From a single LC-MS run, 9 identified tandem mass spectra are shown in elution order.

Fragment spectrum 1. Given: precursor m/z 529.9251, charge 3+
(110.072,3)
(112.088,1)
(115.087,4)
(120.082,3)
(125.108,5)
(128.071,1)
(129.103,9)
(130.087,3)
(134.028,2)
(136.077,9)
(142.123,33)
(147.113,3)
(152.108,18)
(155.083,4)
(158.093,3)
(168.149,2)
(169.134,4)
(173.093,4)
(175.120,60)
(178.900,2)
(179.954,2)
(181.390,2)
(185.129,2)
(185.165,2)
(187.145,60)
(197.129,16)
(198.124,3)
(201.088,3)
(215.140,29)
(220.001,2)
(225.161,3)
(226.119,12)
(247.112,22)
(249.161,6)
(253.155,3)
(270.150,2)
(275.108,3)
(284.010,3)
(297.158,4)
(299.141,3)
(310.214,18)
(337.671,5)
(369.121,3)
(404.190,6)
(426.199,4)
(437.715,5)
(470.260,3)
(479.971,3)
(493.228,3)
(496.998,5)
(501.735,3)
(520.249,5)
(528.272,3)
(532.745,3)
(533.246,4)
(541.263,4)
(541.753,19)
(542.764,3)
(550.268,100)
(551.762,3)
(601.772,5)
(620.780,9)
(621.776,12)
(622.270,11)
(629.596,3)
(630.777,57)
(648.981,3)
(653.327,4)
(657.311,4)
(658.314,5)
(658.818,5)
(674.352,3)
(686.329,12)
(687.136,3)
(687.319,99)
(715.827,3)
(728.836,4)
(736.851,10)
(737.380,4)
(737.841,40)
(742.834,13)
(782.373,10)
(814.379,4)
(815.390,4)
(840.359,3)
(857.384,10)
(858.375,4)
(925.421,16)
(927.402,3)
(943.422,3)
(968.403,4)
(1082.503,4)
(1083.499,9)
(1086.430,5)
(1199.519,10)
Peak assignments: 175.120 -> y(1) +R; 404.190 -> y(3) +ND; 337.671 -> y(5)++ +NR; 437.715 -> y(7)++ +AE; 630.777 -> y(10)++ +C[Carbamidomethyl]PQ[Deamidated]; 687.319 -> y(11)++ +I; 737.841 -> y(12)++ +T; 215.140 -> b(2) +LT; 158.093 -> y(1)-NH3; 657.311 -> y(5)-NH3; 857.384 -> y(7)-NH3; 493.228 -> y(8)-H2O++; 1082.503 -> y(9)-H2O; 541.753 -> y(9)-H2O++; 621.776 -> y(10)-H2O++; 728.836 -> y(12)-H2O++; 197.129 -> b(2)-H2O; 310.214 -> b(3)-H2O; 187.145 -> a(2); 173.093 -> internal Q[Deamidated]A-CO; 201.088 -> internal Q[Deamidated]A; 112.088 -> imm. R-NH3
Leading candidate: LTIC[Carbamidomethyl]PQ[Deamidated]AENRNDR (98%)
Formula: C63H106N22O24S
Intensity explained: 49%
Measured neutral mass: 1586.753 Da

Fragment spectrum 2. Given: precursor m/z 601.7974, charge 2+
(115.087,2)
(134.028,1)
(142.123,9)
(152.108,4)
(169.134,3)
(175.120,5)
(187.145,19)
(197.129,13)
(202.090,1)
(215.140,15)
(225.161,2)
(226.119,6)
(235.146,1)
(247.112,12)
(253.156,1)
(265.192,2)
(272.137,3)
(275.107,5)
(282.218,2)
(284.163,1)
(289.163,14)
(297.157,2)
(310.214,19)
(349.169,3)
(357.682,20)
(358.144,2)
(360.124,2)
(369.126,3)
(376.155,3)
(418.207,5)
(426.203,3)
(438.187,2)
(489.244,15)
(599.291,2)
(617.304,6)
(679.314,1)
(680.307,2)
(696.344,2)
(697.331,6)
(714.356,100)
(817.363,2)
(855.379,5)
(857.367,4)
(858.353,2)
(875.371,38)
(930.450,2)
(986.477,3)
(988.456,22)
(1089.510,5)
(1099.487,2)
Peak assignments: 175.120 -> y(1) +R; 289.163 -> y(2) +N; 418.207 -> y(3) +E; 489.244 -> y(4) +A; 875.371 -> y(7) +C[Carbamidomethyl]PQ[Deamidated]; 438.187 -> y(7)++; 988.456 -> y(8) +I; 1089.510 -> y(9) +T; 215.140 -> b(2) +LT; 714.356 -> b(6); 272.137 -> y(2)-NH3; 349.169 -> y(6)-H2O++; 857.367 -> y(7)-H2O; 858.353 -> y(7)-NH3; 197.129 -> b(2)-H2O; 310.214 -> b(3)-H2O; 696.344 -> b(6)-H2O; 697.331 -> b(6)-NH3; 187.145 -> a(2)
Leading candidate: LTIC[Carbamidomethyl]PQ[Deamidated]AENR (99%)
Formula: C49H83N15O18S
Intensity explained: 72%
Measured neutral mass: 1201.580 Da

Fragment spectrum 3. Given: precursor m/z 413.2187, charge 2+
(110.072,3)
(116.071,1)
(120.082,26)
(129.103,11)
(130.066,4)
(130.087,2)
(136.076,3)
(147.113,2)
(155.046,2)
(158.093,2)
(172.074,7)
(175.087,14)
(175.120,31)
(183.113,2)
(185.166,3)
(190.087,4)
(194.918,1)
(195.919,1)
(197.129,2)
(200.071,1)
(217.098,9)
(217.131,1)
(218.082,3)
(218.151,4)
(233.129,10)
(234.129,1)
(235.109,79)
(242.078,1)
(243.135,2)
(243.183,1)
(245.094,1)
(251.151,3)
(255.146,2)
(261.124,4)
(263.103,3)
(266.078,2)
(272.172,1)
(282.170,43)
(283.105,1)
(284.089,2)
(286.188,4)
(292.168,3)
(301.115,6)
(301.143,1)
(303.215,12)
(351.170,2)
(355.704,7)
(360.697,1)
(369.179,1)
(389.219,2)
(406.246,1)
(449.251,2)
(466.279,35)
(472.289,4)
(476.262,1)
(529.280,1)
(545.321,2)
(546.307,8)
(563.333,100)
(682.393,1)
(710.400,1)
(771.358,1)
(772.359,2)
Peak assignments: 175.120 -> y(1) +R; 303.215 -> y(2) +K; 466.279 -> y(3) +Y; 563.333 -> y(4) +P; 282.170 -> y(4)++; 710.400 -> y(5) +F; 355.704 -> y(5)++; 263.103 -> b(2) +DF; 158.093 -> y(1)-NH3; 286.188 -> y(2)-NH3; 449.251 -> y(3)-NH3; 545.321 -> y(4)-H2O; 546.307 -> y(4)-NH3; 245.094 -> b(2)-H2O; 235.109 -> a(2); 233.129 -> internal PY-CO; 261.124 -> internal PY; 292.168 -> internal YK; 389.219 -> internal PYK; 120.082 -> imm. F; 136.076 -> imm. Y
Leading candidate: DFPYKR (99%)
Formula: C39H56N10O10
Intensity explained: 76%
Measured neutral mass: 824.423 Da

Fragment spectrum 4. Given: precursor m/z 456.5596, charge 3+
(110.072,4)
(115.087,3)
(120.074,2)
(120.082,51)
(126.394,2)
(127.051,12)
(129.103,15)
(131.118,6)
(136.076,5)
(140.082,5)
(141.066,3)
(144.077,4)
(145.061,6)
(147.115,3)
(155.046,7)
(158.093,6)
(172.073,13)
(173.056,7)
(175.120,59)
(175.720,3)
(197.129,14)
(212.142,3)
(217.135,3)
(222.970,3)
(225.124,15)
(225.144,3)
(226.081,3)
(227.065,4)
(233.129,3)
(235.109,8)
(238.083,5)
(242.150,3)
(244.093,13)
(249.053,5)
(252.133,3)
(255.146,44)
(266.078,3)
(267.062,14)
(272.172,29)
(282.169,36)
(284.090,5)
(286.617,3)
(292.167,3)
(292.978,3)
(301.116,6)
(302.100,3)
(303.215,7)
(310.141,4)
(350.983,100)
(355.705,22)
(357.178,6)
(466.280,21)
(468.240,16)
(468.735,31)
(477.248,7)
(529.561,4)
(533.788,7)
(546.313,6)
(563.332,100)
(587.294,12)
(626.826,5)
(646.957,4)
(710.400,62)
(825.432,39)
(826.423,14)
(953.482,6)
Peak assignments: 175.120 -> y(1) +R; 303.215 -> y(2) +K; 466.280 -> y(3) +Y; 563.332 -> y(4) +P; 282.169 -> y(4)++; 710.400 -> y(5) +F; 355.705 -> y(5)++; 825.432 -> y(6) +D; 953.482 -> y(7) +Q; 477.248 -> y(7)++; 533.788 -> y(8)++ +L; 626.826 -> y(10)++ +GE; 173.056 -> b(2) +N[Deamidated]G; 302.100 -> b(3) +E; 158.093 -> y(1)-NH3; 546.313 -> y(4)-NH3; 468.240 -> y(7)-H2O++; 468.735 -> y(7)-NH3++; 155.046 -> b(2)-H2O; 284.090 -> b(3)-H2O; 145.061 -> a(2); 242.150 -> internal LQ; 244.093 -> internal QD; 292.167 -> internal YK; 357.178 -> internal LQD; 120.082 -> imm. F; 136.076 -> imm. Y
Leading candidate: N[Deamidated]GELQDFPYKR (99%)
Formula: C61H90N16O20
Intensity explained: 58%
Measured neutral mass: 1366.657 Da

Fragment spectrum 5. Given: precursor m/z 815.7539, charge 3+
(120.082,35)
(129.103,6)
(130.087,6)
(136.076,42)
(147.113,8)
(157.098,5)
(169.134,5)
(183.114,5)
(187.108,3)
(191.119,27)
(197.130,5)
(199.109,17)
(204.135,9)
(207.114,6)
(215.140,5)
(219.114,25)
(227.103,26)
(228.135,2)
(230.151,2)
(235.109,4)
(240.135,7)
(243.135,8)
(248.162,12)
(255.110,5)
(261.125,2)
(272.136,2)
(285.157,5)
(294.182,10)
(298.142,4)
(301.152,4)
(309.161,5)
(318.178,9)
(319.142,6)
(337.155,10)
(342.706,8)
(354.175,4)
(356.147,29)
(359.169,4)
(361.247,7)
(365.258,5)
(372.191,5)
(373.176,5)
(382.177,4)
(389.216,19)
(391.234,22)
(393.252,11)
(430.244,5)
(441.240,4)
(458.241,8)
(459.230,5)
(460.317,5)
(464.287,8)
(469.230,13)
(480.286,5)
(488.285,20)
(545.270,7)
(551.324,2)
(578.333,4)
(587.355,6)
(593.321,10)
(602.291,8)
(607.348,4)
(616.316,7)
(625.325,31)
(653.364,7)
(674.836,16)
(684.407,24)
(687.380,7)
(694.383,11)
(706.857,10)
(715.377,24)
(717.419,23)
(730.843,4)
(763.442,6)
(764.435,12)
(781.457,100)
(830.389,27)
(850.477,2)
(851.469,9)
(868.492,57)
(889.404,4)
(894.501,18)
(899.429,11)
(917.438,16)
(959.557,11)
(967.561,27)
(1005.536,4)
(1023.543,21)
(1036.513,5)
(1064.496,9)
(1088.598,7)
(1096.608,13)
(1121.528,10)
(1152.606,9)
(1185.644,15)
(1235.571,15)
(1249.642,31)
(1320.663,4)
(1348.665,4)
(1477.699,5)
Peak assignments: 147.113 -> y(1) +K; 204.135 -> y(2) +G; 318.178 -> y(3) +N; 389.216 -> y(4) +A; 488.285 -> y(5) +V; 587.355 -> y(6) +V; 294.182 -> y(6)++; 684.407 -> y(7) +P; 342.706 -> y(7)++; 781.457 -> y(8) +P; 391.234 -> y(8)++; 868.492 -> y(9) +S; 967.561 -> y(10) +V; 1096.608 -> y(11) +E; 272.136 -> b(2) +DR; 359.169 -> b(3) +S; 458.241 -> b(4) +V; 545.270 -> b(5) +S; 602.291 -> b(6) +G; 715.377 -> b(7) +L; 917.438 -> b(9) +DS; 1064.496 -> b(10) +F; 1121.528 -> b(11) +G; 1235.571 -> b(12) +N; 1348.665 -> b(13) +L; 674.836 -> b(13)++; 1477.699 -> b(14) +E; 129.103 -> y(1)-H2O; 130.087 -> y(1)-NH3; 187.108 -> y(2)-NH3; 301.152 -> y(3)-NH3; 372.191 -> y(4)-NH3; 764.435 -> y(8)-NH3; 850.477 -> y(9)-H2O; 851.469 -> y(9)-NH3; 653.364 -> y(13)-H2O++; 255.110 -> b(2)-NH3; 899.429 -> b(9)-H2O; 730.843 -> b(14)-NH3++; 430.244 -> a(4); 687.380 -> a(7); 1036.513 -> a(10); 1320.663 -> a(13); 169.134 -> internal PV-CO; 197.130 -> internal PV; 207.114 -> internal SF-CO; 215.140 -> internal LE-CO; 228.135 -> internal NL; 235.109 -> internal SF; 243.135 -> internal LE; 285.157 -> internal GNL; 319.142 -> internal FGN; 373.176 -> internal SGLD; 393.252 -> internal PPVV; 464.287 -> internal PPVVA; 578.333 -> internal PPVVAN; 120.082 -> imm. F
Leading candidate: DRSVSGLDSFGNLEVSPPVVANGK at M+1 (90%)
Formula: C105H170N30O37
Intensity explained: 56%
Measured neutral mass: 2444.240 Da (M+1 peak)

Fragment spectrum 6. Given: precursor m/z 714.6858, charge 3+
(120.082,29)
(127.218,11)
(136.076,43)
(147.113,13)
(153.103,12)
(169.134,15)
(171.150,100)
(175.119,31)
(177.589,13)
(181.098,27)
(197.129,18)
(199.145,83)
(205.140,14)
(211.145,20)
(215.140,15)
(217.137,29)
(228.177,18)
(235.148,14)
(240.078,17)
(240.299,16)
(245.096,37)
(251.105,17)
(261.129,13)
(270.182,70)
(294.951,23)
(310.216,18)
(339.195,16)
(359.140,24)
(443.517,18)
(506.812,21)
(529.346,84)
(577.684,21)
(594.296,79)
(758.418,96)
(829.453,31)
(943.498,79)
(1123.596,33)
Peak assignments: 175.119 -> y(1) +R; 529.346 -> y(4) +LQL; 758.418 -> y(6) +ND; 829.453 -> y(7) +A; 943.498 -> y(8) +N; 594.296 -> y(10)++ +PM[Oxidation]; 199.145 -> b(2) +VV; 270.182 -> b(3) +A; 171.150 -> a(2); 245.096 -> internal PM[Oxidation]; 359.140 -> internal PM[Oxidation]N; 136.076 -> imm. Y
Leading candidate: VVALYDYMPM[Oxidation]NANDLQLR (85%); else something else (15%)
Formula: C94H148N24O29S2
Intensity explained: 62%
Measured neutral mass: 2141.036 Da

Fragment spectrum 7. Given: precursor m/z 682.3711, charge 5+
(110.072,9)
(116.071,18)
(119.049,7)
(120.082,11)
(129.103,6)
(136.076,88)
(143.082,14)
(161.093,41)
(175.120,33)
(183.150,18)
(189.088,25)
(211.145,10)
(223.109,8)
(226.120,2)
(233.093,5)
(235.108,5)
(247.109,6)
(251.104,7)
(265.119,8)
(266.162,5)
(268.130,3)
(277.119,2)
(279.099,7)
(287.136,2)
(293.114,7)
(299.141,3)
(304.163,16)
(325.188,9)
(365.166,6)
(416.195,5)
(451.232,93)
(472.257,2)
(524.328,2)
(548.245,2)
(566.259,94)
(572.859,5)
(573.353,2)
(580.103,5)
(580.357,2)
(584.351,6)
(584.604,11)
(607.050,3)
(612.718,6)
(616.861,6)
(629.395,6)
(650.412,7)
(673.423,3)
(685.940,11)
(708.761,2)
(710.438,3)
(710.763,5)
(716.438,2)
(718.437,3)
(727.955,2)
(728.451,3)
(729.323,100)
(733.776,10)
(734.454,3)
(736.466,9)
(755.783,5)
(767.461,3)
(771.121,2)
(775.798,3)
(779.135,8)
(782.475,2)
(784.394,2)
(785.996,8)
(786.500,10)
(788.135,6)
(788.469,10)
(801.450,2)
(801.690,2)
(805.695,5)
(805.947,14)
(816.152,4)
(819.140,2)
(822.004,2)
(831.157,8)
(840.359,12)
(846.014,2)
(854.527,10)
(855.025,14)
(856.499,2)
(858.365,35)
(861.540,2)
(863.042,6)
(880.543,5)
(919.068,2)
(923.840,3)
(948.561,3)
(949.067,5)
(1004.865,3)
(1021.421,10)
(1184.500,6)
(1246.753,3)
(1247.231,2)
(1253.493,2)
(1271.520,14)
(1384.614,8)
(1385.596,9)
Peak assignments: 175.120 -> y(1) +R; 304.163 -> y(2) +E; 451.232 -> y(3) +F; 226.120 -> y(3)++; 566.259 -> y(4) +D; 729.323 -> y(5) +Y; 365.166 -> y(5)++; 858.365 -> y(6) +E; 1021.421 -> y(7) +Y; 1184.500 -> y(8) +Y; 1271.520 -> y(9) +S; 1384.614 -> y(10) +L; 189.088 -> b(2) +TS; 948.561 -> b(16)++; 287.136 -> y(2)-NH3; 548.245 -> y(4)-H2O; 840.359 -> y(6)-H2O; 268.130 -> b(3)-H2O; 584.351 -> b(10)-H2O++; 161.093 -> a(2); 183.150 -> internal PL-CO; 211.145 -> internal PL; 223.109 -> internal SY-CO; 233.093 -> internal SY-H2O; 251.104 -> internal SY; 265.119 -> internal YE-CO; 266.162 -> internal HK; 277.119 -> internal FE; 279.099 -> internal YD; 293.114 -> internal YE; 325.188 -> internal PLN; 472.257 -> internal PLNF; 728.451 -> internal PLNFKK; 110.072 -> imm. H; 120.082 -> imm. F; 136.076 -> imm. Y; 949.067 -> b(16)++ iso1
Leading candidate: TSPLNFKKRLFLLTVHKLSYYEYDFER (90%)
Formula: C162H243N39O42
Intensity explained: 68%
Measured neutral mass: 3406.819 Da

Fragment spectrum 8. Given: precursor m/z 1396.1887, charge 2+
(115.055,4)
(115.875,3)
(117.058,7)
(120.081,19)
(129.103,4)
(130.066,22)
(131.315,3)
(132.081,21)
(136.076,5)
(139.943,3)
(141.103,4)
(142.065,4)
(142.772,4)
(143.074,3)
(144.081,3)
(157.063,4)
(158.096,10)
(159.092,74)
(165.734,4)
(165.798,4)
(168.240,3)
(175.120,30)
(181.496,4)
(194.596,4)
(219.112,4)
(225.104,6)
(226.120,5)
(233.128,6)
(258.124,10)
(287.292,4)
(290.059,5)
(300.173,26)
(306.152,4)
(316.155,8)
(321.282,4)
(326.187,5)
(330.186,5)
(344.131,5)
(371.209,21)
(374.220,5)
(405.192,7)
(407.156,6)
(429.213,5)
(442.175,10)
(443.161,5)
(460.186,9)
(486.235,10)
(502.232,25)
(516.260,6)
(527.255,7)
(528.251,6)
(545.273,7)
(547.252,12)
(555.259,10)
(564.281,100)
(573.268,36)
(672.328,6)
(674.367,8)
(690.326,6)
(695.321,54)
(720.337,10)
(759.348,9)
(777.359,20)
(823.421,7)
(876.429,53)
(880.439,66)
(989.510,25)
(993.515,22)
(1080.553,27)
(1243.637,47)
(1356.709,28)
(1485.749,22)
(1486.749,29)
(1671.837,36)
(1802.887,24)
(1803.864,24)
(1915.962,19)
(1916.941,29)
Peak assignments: 175.120 -> y(1) +R; 564.281 -> y(4) +PYE; 695.321 -> y(5) +M; 823.421 -> y(6) +K; 880.439 -> y(7) +G; 993.515 -> y(8) +L; 1080.553 -> y(9) +S; 1243.637 -> y(10) +Y; 1356.709 -> y(11) +I; 1485.749 -> y(12) +E; 1671.837 -> y(13) +W; 1802.887 -> y(14) +M; 1915.962 -> y(15) +L; 316.155 -> b(3) +SDI; 502.232 -> b(4) +W; 573.268 -> b(5) +A; 720.337 -> b(6) +F; 777.359 -> b(7) +G; 876.429 -> b(8) +V; 989.510 -> b(9) +L; 547.252 -> y(4)-NH3; 555.259 -> b(5)-H2O; 759.348 -> b(7)-H2O; 545.273 -> a(5); 219.112 -> internal AF; 258.124 -> internal WA; 300.173 -> internal IW; 371.209 -> internal IWA; 405.192 -> internal WAF; 429.213 -> internal WEI; 486.235 -> internal DIWA; 120.081 -> imm. F; 136.076 -> imm. Y; 159.092 -> imm. W; 1486.749 -> y(12) iso1
Leading candidate: SDIWAFGVLMWEIYSLGKMPYER (99%)
Formula: C132H191N29O34S2
Intensity explained: 75%
Measured neutral mass: 2790.363 Da

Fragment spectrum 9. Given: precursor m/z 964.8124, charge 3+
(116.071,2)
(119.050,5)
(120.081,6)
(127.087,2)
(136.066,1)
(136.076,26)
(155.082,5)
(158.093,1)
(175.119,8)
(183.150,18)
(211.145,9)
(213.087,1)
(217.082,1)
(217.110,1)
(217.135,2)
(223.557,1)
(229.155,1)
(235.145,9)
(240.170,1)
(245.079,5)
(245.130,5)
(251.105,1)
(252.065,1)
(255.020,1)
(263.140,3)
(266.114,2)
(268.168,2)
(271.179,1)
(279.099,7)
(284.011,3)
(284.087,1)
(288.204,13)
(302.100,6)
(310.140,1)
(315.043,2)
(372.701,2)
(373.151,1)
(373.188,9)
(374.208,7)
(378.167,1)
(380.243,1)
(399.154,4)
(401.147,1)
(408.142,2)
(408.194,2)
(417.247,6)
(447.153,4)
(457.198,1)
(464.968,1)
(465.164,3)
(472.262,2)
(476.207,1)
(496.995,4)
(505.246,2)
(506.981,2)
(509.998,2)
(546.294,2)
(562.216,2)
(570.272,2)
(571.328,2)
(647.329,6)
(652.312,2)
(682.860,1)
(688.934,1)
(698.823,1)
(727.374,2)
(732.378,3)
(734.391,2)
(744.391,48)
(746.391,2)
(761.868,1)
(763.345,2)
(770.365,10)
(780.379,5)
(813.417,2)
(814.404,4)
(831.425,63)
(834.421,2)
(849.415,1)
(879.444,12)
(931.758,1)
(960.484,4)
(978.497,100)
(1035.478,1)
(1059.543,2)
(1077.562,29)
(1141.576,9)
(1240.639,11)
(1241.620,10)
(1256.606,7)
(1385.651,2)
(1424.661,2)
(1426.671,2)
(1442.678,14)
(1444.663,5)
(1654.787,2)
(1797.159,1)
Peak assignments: 175.119 -> y(1) +R; 288.204 -> y(2) +L; 417.247 -> y(3) +E; 546.294 -> y(4) +E; 647.329 -> y(5) +T; 744.391 -> y(6) +P; 372.701 -> y(6)++; 831.425 -> y(7) +S; 1077.562 -> y(9) +VF; 1240.639 -> y(10) +Y; 245.130 -> b(2) +FP; 408.194 -> b(3) +Y; 505.246 -> b(4) +P; 652.312 -> b(5) +F; 780.379 -> b(6) +Q; 879.444 -> b(7) +V; 1141.576 -> b(9) +VY; 1256.606 -> b(10) +D; 1385.651 -> b(11) +E; 1442.678 -> b(12) +G; 158.093 -> y(1)-NH3; 271.179 -> y(2)-NH3; 727.374 -> y(6)-NH3; 813.417 -> y(7)-H2O; 814.404 -> y(7)-NH3; 1059.543 -> y(9)-H2O; 763.345 -> b(6)-NH3; 1424.661 -> b(12)-H2O; 217.135 -> a(2); 127.087 -> internal GP-CO; 155.082 -> internal GP; 183.150 -> internal PL-CO; 211.145 -> internal PL; 217.082 -> internal DE-CO; 235.145 -> internal VY-CO; 245.079 -> internal DE; 251.105 -> internal YD-CO; 263.140 -> internal VY; 268.168 -> internal GPL; 279.099 -> internal YD; 284.087 -> internal DEG-H2O; 302.100 -> internal DEG; 373.188 -> internal PFQ; 374.208 -> internal PLY; 378.167 -> internal VYD; 399.154 -> internal DEGP; 408.142 -> internal YDE; 457.198 -> internal PTEE; 465.164 -> internal YDEG; 571.328 -> internal PFQVV; 732.378 -> internal PYPFQV; 734.391 -> internal PFQVVY; 120.081 -> imm. F; 136.076 -> imm. Y
Leading candidate: FPYPFQVVYDEGPLYVFSPTEELR (99%)
Formula: C140H194N28O39
Intensity explained: 67%
Measured neutral mass: 2891.415 Da

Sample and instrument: The sample comes from Homo sapiens. Digestion was done with trypsin. Fragmentation = HCD.